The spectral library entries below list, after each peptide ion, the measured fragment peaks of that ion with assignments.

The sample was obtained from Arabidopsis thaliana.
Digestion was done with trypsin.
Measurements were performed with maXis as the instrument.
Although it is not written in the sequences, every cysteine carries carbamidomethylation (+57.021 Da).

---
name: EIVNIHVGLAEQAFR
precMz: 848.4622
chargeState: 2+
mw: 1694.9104
productMz: [393.223, 438.237, 456.241, 473.268, 500.252, 508.786, 521.285, 541.339, 564.302, 569.329, 574.298, 588.749, 647.307, 677.867, 678.384, 706.385, 721.363, 727.398, 728.898, 788.394, 805.457, 830.925, 831.425, 834.446, 839.456, 840.951, 846.433, 850.394, 852.384, 891.468, 934.449, 945.525, 951.493, 975.573, 990.534, 1016.565, 1105.498, 1127.597, 1193.541, 1264.680]
I: [1141, 1423, 2759, 1108, 1036, 1084, 1063, 1019, 1828, 2099, 826, 1063, 1397, 1843, 1683, 3916, 2200, 2897, 995, 819, 5019, 1017, 1168, 1093, 5909, 1319, 1505, 1009, 845, 10000, 860, 7974, 1115, 987, 5772, 2113, 984, 7913, 2801, 2971]
annotation: ["y3+", "b4-H2O+", "b4+", null, null, null, "y4+", null, "y10++", "b5+", null, null, null, "y12++", null, "b6+", "y6+", "y13++", null, null, "b7+", null, null, "y7+", "prec-H2O++", null, null, null, null, "y8+", null, null, null, null, "y9+", null, null, "y10+", null, null]
Match confidence: very high, 99%

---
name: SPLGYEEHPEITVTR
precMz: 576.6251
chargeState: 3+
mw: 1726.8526
productMz: [215.139, 227.102, 243.130, 246.127, 246.180, 298.139, 308.161, 326.174, 379.196, 397.206, 408.228, 476.285, 476.764, 515.253, 539.354, 541.287, 547.616, 549.272, 560.270, 574.324, 574.356, 578.317, 588.239, 589.366, 616.236, 620.307, 646.296, 701.322, 709.436, 715.849, 718.409, 729.427, 733.390, 772.393, 802.424, 804.428, 815.462, 905.474, 952.521, 957.546]
I: [1615, 924, 1039, 1851, 838, 800, 1075, 1113, 1631, 1484, 1257, 856, 1333, 1057, 961, 940, 832, 5352, 786, 2510, 784, 2379, 1490, 2113, 2292, 3306, 852, 985, 4121, 4714, 2069, 1194, 1705, 3953, 801, 1041, 10000, 3347, 1602, 978]
annotation: [null, null, null, null, null, null, null, null, null, null, null, "y4+", "y8++", null, null, "y9++", "y14+++", null, "PLGYE internal", null, null, null, null, "y5+", null, null, null, null, null, "y12++", "y6+", null, null, "y13++", null, null, "y7+", null, "y8+", null]
Match confidence: very high, 99%